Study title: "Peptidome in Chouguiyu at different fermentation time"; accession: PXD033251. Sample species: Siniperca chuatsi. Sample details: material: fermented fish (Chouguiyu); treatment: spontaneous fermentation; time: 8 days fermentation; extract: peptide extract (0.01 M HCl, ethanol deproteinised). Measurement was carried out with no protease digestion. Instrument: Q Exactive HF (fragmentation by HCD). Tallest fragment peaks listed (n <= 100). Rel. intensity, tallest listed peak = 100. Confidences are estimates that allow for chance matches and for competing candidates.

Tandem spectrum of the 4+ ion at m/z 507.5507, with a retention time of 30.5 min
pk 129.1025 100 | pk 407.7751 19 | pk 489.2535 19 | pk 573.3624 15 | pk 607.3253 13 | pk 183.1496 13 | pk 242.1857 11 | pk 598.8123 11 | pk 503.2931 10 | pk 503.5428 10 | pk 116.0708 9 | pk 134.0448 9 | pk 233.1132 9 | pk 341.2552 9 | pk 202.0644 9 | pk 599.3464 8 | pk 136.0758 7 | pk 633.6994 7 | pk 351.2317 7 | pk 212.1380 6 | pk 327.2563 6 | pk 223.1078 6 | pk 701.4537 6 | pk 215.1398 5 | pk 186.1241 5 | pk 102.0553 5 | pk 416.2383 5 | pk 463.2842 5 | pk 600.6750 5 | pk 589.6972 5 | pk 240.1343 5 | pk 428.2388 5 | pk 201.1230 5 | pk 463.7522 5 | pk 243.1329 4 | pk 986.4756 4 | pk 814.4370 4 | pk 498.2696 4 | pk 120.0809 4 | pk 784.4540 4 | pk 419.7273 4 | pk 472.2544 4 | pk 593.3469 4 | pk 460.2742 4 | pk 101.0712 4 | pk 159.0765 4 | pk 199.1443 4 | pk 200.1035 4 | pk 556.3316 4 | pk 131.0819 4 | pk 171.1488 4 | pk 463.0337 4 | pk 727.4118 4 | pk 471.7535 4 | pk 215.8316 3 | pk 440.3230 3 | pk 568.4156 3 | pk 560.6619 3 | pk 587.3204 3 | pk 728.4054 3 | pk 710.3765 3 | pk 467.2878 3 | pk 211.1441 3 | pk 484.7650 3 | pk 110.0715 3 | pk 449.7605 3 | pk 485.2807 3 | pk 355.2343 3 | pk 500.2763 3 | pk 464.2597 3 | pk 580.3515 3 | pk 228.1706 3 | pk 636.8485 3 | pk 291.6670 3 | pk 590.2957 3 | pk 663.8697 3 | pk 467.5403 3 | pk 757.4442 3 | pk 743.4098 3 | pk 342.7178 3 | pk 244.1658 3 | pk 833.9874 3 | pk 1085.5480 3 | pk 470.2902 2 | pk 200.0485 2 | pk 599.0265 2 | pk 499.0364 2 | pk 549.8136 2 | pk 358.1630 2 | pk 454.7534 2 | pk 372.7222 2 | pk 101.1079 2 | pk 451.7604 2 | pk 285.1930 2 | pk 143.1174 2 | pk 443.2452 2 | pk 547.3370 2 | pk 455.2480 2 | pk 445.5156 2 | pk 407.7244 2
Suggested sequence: KVGKADKEIEDLKIKVVD (0.99)
Mods: none
Calculated monoisotopic mass: 2026.1674 Da
Error: +3.1 ppm
Matched intensity: 33%
Backbone bonds with an ion: 12 of 17
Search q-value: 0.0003
From protein: Troponin I (B9VJM2)
Fragment annotation:
134.0448,y1 +D
233.1132,y2 +V
460.2742,y4 +KV
573.3624,y5 +I
701.4537,y6 +K
351.2317,y6++
407.7751,y7++ +L
600.6750,y16+++
633.6994,y17+++ +V
228.1706,b2 +KV
285.1930,b3 +G
599.3464,b6 +KAD
485.2807,b9++ +KEI
549.8136,b10++ +E
607.3253,b11++ +D
663.8697,b12++ +L
784.4540,b14++ +KI
599.0265,b16+++ +KV
443.2452,y4-NH3
556.3316,y5-NH3
342.7178,y6-NH3++
211.1441,b2-NH3
291.6670,b6-NH3++
598.8123,b11-NH3++
101.1079,a1
503.2931,precursor-NH3++++
341.2552,int(IKV)
358.1630,int(IED)
440.3230,int(IKVV)
102.0553,imm(E)
503.5428,precursor-NH3++++ 13C